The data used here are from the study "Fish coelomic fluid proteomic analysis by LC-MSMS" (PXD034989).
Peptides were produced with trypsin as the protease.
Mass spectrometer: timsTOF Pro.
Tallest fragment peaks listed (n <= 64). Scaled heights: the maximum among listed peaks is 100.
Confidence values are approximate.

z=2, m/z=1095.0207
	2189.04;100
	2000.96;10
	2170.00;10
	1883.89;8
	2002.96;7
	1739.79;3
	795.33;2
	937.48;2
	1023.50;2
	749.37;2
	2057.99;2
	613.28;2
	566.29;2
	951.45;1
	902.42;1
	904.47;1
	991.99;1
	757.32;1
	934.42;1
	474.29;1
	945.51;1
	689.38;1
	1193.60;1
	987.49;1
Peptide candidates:
  FQTSNSETTVASLEQYVER [about even, 60%]
Peak identities:
y4	566.29
y8	1023.50
y10	1193.60
parent	2189.04